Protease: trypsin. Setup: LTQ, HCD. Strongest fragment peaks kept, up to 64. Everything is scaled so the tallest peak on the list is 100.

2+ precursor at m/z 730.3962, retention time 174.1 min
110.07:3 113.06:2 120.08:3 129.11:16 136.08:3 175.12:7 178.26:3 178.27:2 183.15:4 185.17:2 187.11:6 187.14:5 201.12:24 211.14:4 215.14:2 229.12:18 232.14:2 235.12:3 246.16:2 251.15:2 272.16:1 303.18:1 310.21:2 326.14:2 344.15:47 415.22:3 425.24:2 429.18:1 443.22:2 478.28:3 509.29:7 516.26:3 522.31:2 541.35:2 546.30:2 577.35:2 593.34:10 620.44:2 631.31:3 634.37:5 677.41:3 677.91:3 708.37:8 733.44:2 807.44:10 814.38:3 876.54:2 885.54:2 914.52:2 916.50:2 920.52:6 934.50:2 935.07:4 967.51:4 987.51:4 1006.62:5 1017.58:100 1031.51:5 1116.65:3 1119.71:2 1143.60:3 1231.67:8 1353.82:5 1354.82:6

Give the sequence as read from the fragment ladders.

A neutral mass of 1458.778 Da follows from the precursor at m/z 730.3962 with charge 2+.

Starting from water plus a proton (19.018), the y series reads from the C-terminus:
y1 175.12: +156.10 = R
y2 246.16: +71.04 = A
y4 522.31: +276.15 = a gap (could be L/I + Y, in either order)
y5 593.34: +71.03 = A
y6 708.37: +115.03 = D
y7 807.44: +99.07 = V
y8 920.52: +113.08 = L/I
y9 1017.58: +97.06 = P
y10 1116.65: +99.07 = V
y11 1231.67: +115.02 = D
From the final y ion to the full peptide (MH+): 228.12 = a gap (could be D + L/I, or E + V, in either order)

b ladder as read from the N-terminus, with a proton (1.007) as the base:
b2 229.12: +228.11 = a gap (could be D + L/I, or E + V, or M + P, in either order)
b3 344.15: +115.03 = D
b4 443.22: +99.07 = V

Result: {228.11}DVPLVDA{276.15}AR, incomplete where a mass is shown. I and L are not distinguished.

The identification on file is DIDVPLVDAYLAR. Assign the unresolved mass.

228.11: DI, 228.111 by calculation
276.15: YL, 276.147 by calculation
Calculated mass 1458.772 Da; observed 1458.778 Da.

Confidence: secure
Annotation: 136.08 [imm. Y]; 175.12 [y1]; 183.15 [PL-CO internal]; 201.12 [a2]; 211.14 [PL internal]; 229.12 [b2]; 246.16 [y2]; 310.21 [VPL internal]; 326.14 [b3-H2O]; 344.15 [b3]; 415.22 [a4]; 425.24 [IDVP internal]; 443.22 [b4]; 509.29 [y9²⁺]; 522.31 [y4]; 593.34 [y5]; 708.37 [y6]; 807.44 [y7]; 920.52 [y8]; 1017.58 [y9]; 1116.65 [y10]; 1231.67 [y11]